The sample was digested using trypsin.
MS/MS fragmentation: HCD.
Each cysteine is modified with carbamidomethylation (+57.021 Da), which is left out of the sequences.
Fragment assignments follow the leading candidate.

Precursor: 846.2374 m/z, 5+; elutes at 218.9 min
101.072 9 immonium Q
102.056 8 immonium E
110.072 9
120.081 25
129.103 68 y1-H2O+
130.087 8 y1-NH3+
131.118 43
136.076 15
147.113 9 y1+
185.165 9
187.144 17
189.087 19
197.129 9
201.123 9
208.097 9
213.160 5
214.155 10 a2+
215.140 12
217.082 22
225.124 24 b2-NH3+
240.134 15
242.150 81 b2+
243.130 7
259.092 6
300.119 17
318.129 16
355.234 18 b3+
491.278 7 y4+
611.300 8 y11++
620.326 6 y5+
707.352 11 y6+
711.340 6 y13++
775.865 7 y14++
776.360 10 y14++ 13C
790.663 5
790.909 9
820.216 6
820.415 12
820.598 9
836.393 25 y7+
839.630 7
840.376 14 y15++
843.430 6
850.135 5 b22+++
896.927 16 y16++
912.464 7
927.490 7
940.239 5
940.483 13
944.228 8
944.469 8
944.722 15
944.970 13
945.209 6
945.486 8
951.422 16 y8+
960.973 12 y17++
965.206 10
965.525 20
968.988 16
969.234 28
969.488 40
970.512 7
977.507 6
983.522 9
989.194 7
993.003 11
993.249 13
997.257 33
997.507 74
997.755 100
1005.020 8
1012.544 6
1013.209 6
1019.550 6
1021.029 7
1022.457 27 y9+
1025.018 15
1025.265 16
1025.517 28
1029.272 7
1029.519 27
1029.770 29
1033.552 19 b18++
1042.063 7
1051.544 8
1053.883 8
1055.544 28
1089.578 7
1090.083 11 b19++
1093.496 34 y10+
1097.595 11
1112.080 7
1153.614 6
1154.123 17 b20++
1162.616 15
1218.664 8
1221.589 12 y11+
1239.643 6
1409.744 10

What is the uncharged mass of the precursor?
4226.151 Da, from (m/z − 1.00728) × 5.

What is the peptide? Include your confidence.
IQLVEEELDRAQERLATALQKLEEAEKAADESERGMK (prob. 99%)

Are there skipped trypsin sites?
No cut occurred after R10, R14, K21, K27 and R34, so the count is 5.

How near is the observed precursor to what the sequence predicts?
The expected m/z is 846.2371, making the error +0.4 ppm.

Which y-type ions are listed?
y1, y4, y5, y6, y7, y8, y9, y10, y11, y13, y14, y15, y16 and y17.